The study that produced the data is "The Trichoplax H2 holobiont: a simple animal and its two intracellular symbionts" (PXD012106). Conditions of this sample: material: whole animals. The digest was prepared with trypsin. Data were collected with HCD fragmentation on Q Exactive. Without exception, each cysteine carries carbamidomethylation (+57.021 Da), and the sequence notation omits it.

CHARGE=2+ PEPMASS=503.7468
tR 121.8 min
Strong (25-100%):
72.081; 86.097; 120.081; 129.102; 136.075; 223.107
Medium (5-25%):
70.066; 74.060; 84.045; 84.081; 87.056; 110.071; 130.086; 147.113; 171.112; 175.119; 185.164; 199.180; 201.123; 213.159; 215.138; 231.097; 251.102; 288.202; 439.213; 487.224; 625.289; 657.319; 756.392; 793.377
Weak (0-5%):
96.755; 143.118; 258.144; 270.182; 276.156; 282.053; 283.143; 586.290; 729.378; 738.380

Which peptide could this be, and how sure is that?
{"SYVAFYEK": "99%"}

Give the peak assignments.
147.113 y1; 276.156 y2; 439.213 y3; 586.290 y4; 657.319 y5; 756.392 y6; 251.102 b2; 129.102 y1-H2O; 130.086 y1-NH3; 258.144 y2-H2O; 738.380 y6-H2O; 223.107 a2; 143.118 int(VA-CO); 171.112 int(VA); 72.081 immonium V; 84.045 immonium E-H2O; 84.081 immonium K-NH3; 120.081 immonium F; 136.075 immonium Y

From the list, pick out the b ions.
b2.

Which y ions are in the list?
y1, y2, y3, y4, y5 and y6.